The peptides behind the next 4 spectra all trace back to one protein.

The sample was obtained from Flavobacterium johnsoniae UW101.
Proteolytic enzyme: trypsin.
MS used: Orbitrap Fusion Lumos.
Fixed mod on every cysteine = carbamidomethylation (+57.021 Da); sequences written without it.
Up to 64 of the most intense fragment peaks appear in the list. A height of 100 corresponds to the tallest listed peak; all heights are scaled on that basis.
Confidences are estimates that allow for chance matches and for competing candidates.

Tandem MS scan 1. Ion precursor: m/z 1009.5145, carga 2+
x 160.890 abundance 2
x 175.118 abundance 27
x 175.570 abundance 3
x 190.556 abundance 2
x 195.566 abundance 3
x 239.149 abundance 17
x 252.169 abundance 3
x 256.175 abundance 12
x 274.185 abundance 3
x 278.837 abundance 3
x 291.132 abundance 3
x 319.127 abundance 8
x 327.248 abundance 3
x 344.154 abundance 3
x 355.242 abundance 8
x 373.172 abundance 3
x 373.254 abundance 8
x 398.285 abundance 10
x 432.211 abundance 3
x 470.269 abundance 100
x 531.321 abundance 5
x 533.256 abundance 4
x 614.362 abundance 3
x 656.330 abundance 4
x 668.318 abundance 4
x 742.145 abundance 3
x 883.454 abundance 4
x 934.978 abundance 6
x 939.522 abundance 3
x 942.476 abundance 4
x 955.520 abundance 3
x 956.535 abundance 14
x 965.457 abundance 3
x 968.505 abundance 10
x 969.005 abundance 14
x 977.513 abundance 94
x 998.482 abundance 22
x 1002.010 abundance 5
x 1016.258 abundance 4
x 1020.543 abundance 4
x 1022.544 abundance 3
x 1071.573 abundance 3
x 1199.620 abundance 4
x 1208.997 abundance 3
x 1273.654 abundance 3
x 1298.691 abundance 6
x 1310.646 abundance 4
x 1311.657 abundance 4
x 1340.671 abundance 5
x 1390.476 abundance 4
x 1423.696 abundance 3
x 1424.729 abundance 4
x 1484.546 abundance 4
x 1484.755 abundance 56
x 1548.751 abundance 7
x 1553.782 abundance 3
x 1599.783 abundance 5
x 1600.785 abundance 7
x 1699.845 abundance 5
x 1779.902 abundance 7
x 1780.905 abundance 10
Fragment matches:
175.118 → y1
531.321 → y4
1020.543 → y9
1548.751 → y14
256.175 → b2
355.242 → b3
470.269 → b4
656.330 → b6
883.454 → b8
998.482 → b9
1340.671 → b13
614.362 → y5-CH4SO
1071.573 → y10-CH4SO
1298.691 → y12-CH4SO
1484.755 → y14-CH4SO
1599.783 → y15-CH4SO
239.149 → b2-NH3
1779.902 → b17-CH4SO
327.248 → a3
977.513 → precursor-CH4SO++
1600.785 → y15-CH4SO isotope
1780.905 → b17-CH4SO isotope
Interpretation: VRVN[Deamidated]GEVQDLTAGM[Oxidation]KLDR
Confidence: very strong

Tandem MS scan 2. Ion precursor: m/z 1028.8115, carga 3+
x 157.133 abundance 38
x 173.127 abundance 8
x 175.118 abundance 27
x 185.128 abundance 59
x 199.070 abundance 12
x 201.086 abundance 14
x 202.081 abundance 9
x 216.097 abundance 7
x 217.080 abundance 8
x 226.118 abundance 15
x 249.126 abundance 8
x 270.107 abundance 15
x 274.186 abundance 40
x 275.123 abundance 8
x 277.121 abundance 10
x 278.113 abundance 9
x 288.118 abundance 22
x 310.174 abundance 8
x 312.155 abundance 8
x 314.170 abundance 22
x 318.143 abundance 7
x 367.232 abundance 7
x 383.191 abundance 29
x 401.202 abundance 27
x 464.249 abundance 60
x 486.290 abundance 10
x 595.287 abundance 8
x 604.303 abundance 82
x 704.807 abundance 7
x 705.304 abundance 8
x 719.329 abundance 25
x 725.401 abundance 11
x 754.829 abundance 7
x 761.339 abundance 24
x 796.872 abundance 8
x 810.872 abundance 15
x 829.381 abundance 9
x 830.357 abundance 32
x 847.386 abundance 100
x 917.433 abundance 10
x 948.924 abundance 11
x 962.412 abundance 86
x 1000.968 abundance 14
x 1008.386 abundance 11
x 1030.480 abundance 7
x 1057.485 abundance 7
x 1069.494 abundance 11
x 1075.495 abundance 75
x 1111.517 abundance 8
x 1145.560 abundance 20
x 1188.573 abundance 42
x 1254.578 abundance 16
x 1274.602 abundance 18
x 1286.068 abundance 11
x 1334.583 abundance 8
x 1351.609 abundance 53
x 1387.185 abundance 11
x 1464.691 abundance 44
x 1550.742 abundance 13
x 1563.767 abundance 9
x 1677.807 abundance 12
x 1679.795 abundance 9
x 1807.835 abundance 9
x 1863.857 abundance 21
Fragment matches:
175.118 → y1
274.186 → y2
604.303 → y5
719.329 → y6
847.386 → y7
962.412 → y8
1075.495 → y9
1188.573 → y10
1351.609 → y11
1464.691 → y12
1563.767 → y13
1677.807 → y14
1863.857 → y16
1000.968 → y17++
1069.494 → y18++
1286.068 → y22++
185.128 → b2
314.170 → b3
401.202 → b4
761.339 → b14++
810.872 → b15++
948.924 → b17++
829.381 → y7-H2O
830.357 → y7-NH3
1057.485 → y9-H2O
1334.583 → y11-NH3
383.191 → b4-H2O
157.133 → a2
199.070 → internal-ES-H2O
201.086 → internal-AE
202.081 → internal-SN
216.097 → internal-NT
217.080 → internal-ES
249.126 → internal-LM[Dioxidation]-CO
270.107 → internal-AES-H2O
275.123 → internal-HH
277.121 → internal-LM[Dioxidation]
288.118 → internal-AES
Interpretation: LAESINTAM[Oxidation]HHGENVLM[Dioxidation]ILDQDSNEVR
Confidence: strong

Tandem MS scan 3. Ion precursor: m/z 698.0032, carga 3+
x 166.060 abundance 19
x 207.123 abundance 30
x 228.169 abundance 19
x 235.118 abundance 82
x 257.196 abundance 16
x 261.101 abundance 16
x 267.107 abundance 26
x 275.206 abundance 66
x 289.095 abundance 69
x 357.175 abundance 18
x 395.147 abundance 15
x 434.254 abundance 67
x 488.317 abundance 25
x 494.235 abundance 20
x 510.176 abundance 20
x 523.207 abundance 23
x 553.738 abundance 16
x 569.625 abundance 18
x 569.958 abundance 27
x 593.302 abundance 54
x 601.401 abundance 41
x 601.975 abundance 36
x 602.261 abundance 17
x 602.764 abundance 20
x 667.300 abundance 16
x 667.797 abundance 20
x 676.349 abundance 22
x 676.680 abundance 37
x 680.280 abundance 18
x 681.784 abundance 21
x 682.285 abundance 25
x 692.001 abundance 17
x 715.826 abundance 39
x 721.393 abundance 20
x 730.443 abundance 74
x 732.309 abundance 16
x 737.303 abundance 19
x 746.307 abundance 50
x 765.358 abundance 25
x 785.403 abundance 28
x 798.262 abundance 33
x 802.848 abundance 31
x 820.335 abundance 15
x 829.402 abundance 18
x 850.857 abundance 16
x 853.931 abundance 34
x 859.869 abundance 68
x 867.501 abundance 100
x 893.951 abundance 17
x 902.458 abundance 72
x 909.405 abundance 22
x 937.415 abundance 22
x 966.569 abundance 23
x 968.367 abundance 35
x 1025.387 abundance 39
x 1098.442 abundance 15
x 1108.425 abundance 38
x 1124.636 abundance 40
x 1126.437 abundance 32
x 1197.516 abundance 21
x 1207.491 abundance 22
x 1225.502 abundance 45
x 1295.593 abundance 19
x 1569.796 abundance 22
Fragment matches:
275.206 → y2
488.317 → y4
601.401 → y5
730.443 → y6
867.501 → y7
434.254 → y7++
966.569 → y8
1124.636 → y10
1569.796 → y14
785.403 → y14++
853.931 → y15++
902.458 → y16++
601.975 → y16+++
289.095 → b3
523.207 → b5
798.262 → b7
968.367 → b9
1025.387 → b10
1126.437 → b11
1225.502 → b12
681.784 → b13++
746.307 → b14++
802.848 → b15++
859.869 → b16++
909.405 → b17++
257.196 → y2-H2O
893.951 → y16-NH3++
1108.425 → b11-H2O
1207.491 → b12-H2O
737.303 → b14-H2O++
850.857 → b16-H2O++
261.101 → a3
1098.442 → a11
1197.516 → a12
692.001 → precursor-H2O+++
207.123 → internal-PH-CO
228.169 → internal-VK
235.118 → internal-PH
267.107 → internal-HE
357.175 → internal-EIN
395.147 → internal-CPH
494.235 → internal-HEIN
510.176 → internal-PHCN[Deamidated]
680.280 → internal-PHCN[Deamidated]GL
682.285 → b13++ isotope
Interpretation: GACPHCN[Deamidated]GLGTVHEINVKK
Confidence: very strong

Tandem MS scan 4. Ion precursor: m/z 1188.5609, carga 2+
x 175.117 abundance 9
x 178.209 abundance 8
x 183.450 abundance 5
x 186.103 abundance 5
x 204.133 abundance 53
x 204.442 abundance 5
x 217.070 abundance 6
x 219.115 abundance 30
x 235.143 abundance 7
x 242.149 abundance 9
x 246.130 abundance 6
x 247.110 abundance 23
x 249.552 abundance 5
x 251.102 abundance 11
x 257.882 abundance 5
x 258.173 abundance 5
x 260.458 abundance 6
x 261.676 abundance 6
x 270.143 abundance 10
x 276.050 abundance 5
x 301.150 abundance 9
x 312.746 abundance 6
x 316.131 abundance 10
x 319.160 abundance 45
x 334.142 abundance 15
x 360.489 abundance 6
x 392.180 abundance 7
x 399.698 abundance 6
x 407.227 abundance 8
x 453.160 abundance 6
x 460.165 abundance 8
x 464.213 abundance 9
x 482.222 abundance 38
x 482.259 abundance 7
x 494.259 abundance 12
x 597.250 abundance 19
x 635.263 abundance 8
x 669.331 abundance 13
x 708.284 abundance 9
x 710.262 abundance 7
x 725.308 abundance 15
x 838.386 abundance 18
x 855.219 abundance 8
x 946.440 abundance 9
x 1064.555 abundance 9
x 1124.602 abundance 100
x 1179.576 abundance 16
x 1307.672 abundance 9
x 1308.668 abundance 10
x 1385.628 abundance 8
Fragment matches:
204.133 → y2
319.160 → y3
482.222 → y4
597.250 → y5
725.308 → y6
838.386 → y7
1064.555 → y9
1179.576 → y10
1307.672 → y11
247.110 → b2
334.142 → b3
301.150 → y3-H2O
464.213 → y4-H2O
708.284 → y6-NH3
270.143 → b3-CH4SO
316.131 → b3-H2O
635.263 → b6-CH4SO
219.115 → a2
242.149 → internal-QI
251.102 → internal-SY
453.160 → internal-SYSD
460.165 → internal-SDEQ
1308.668 → y11 isotope
Interpretation: M[Oxidation]VSYSDEQIKDLIIQDYN[Deamidated]GK
Confidence: very strong

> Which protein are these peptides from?
UvrABC system protein A (Fjoh_4509, A5FBB4).

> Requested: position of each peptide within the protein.
MVSYSDEQIKDLIIQDYNGK (131-150), VRVNGEVQDLTAGMKLDR (181-198), LAESINTAMHHGENVLMILDQDSNEVR (223-249), GACPHCNGLGTVHEINVKK (279-297).

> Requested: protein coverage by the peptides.
Coverage = 84/943 residues = 9%.